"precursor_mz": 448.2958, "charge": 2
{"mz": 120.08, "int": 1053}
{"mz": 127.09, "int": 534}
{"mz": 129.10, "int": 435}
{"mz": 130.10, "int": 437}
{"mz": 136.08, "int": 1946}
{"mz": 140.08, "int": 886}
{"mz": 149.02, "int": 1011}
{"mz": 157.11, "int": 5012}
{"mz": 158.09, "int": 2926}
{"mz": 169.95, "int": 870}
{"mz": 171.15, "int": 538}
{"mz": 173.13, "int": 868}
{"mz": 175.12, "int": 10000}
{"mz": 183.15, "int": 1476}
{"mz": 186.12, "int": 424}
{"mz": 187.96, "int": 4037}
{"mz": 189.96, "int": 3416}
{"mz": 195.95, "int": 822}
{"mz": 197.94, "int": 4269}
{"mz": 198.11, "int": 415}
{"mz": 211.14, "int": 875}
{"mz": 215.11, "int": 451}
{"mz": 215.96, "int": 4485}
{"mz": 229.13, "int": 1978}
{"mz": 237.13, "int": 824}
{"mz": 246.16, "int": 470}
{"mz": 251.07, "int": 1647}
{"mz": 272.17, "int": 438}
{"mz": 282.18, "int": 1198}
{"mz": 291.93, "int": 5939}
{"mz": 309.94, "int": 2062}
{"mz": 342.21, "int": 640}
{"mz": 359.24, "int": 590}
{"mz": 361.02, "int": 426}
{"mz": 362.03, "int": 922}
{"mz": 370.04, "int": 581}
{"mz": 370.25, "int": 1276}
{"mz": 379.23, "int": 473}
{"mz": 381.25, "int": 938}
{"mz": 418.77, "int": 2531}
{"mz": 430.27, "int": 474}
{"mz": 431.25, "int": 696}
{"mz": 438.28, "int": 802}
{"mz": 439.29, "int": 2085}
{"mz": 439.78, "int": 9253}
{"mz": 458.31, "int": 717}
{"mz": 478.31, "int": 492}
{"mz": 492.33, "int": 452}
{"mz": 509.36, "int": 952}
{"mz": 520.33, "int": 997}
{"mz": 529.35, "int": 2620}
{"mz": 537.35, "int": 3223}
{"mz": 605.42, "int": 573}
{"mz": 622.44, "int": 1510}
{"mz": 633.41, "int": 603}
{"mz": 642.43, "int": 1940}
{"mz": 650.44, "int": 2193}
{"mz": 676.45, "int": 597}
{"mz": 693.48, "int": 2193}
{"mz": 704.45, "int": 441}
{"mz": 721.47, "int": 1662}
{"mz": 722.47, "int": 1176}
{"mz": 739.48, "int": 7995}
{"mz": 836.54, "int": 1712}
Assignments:
m/z 175.12: y1 +R
m/z 246.16: y2 +A
m/z 359.24: y3 +I
m/z 458.31: y4 +V
m/z 529.35: y5 +A
m/z 642.43: y6 +L
m/z 739.48: y7 +P
m/z 370.25: y7²⁺
m/z 438.28: b4
m/z 537.35: b5 +V
m/z 650.44: b6 +I
m/z 721.47: b7 +A
m/z 157.11: y1-H2O
m/z 158.09: y1-NH3
m/z 229.13: y2-NH3
m/z 342.21: y3-NH3
m/z 237.13: b2-NH3
m/z 520.33: b5-NH3
m/z 633.41: b6-NH3
m/z 704.45: b7-NH3
m/z 509.36: a5
m/z 622.44: a6
m/z 693.48: a7
m/z 439.29: prec-H2O²⁺
m/z 439.78: prec-NH3²⁺
m/z 183.15: int(PL-CO)
m/z 211.14: int(PL)
m/z 282.18: int(PLA)
m/z 381.25: int(PLAV)
Putative IDs:
- RPLAVIAR 0.99
Modifications: none | Calculated monoisotopic mass: 894.5763 Da | Precursor error: +0.8 ppm | Cleavages seen: 7 of 7 | Protein's organism: Salpingoeca rosetta | Observed mass: 894.577 Da | Order taken from the database: none

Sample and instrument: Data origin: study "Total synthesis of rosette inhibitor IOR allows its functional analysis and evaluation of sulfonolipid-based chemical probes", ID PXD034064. Proteins were proteolysed with trypsin.